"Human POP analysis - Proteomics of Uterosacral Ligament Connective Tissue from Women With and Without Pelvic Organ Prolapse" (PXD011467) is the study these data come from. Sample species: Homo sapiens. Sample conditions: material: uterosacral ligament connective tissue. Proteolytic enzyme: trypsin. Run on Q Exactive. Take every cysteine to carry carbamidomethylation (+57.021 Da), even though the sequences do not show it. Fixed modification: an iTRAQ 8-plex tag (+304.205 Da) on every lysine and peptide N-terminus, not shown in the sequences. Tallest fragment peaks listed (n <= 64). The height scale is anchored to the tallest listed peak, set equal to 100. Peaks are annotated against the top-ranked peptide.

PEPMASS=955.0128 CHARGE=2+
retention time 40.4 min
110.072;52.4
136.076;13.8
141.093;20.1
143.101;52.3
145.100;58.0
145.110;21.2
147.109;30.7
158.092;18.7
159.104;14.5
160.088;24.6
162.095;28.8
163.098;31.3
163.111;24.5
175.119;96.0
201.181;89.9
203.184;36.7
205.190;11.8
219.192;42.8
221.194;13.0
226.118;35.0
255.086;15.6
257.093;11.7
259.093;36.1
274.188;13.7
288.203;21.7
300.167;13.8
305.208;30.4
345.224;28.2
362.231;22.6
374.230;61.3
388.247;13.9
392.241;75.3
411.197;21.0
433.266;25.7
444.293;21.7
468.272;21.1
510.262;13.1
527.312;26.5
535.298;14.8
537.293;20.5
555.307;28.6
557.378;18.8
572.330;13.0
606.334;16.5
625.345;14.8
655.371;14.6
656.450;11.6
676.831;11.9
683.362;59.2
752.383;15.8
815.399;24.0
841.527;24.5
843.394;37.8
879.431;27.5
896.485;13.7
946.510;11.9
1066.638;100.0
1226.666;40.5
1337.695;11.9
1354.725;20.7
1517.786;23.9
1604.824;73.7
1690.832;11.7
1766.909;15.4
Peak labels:
* 175.12 = y1 +R
* 274.19 = y2 +V
* 345.22 = y3 +A
* 444.29 = y4 +V
* 557.38 = y5 +I
* 656.45 = y6 +V
* 841.53 = y8 +GQ
* 1066.64 = y10 +PQ
* 1226.67 = y11 +C
* 1354.73 = y12 +Q
* 1517.79 = y13 +Y
* 392.24 = b1 +S
* 555.31 = b2 +Y
* 683.36 = b3 +Q
* 843.39 = b4 +C
* 158.09 = y1-NH3
* 1337.70 = y12-NH3
* 537.29 = b2-H2O
* 527.31 = a2
* 655.37 = a3
* 815.40 = a4
* 946.51 = parent-NH3^2+
* 411.20 = int PQGQ
* 136.08 = Y immonium
Possible sequences: {"SYQCPQGQVIVAVR": "near certain"}
Chemical formula: C76[13C]7H137N24[15N]O24S; Intensity explained: 41%; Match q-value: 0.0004; Protein: Dermatopontin (DPT, Q07507); Protein positions: 47-60; Observed mass: 1908.011 Da; Specificity: one end was not made by the enzyme